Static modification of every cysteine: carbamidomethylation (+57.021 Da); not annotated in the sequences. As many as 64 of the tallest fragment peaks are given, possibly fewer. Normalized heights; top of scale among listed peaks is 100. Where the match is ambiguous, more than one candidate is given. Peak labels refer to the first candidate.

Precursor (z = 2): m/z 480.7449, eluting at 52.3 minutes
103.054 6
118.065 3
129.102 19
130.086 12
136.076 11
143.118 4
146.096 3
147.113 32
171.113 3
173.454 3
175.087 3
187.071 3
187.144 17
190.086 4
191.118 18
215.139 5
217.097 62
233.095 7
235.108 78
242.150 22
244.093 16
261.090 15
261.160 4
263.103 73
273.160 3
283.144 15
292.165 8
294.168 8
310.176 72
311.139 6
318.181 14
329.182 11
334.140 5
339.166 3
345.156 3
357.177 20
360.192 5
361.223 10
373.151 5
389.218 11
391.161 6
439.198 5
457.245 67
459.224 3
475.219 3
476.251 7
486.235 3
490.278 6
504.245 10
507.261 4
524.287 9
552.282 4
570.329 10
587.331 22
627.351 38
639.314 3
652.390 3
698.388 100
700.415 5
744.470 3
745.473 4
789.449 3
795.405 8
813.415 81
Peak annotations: y(1) +K at 147.113 | y(2) +Y at 310.176 | y(3) +F at 457.245 | y(4) +I at 570.329 | y(5) +G at 627.351 | y(6) +A at 698.388 | y(7) +D at 813.415 | b(2) +FD at 263.103 | b(3) +A at 334.140 | b(4) +G at 391.161 | b(5) +I at 504.245 | y(1)-H2O at 129.102 | y(1)-NH3 at 130.086 | y(2)-H2O at 292.165 | y(7)-H2O at 795.405 | b(4)-H2O at 373.151 | b(5)-H2O at 486.235 | a(2) at 235.108 | a(5) at 476.251 | internal GI-CO at 143.118 | internal GI at 171.113 | internal DA at 187.071 | internal AGI at 242.150 | internal DAG at 244.093 | internal IF at 261.160 | internal FY-CO at 283.144 | internal FY at 311.139 | internal GIF at 318.181 | internal DAGI at 357.177 | internal AGIF at 389.218 | Y immonium at 136.076
Best hit: FDAGIFYK
ID confidence: confident, 99%
Also possible: none close
Molecular formula: C48H65N9O12
Monoisotopic mass: 959.4753 Da
Error: -0.0 ppm
Bonds covered: 7 of 7
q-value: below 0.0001
Protein match: Chemotaxis protein CheV (cheV, A0AA86E1B3)
Observed mass: 959.475 Da

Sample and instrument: Species listed for the study: Sulfurospirillum multivorans and Sulfurospirillum cavolei NBRC 109482. Conditions of this sample: material: cells; extract: crude extract, short SDS gel cleanup. Protease: trypsin. Acquisition: HCD on Orbitrap Fusion.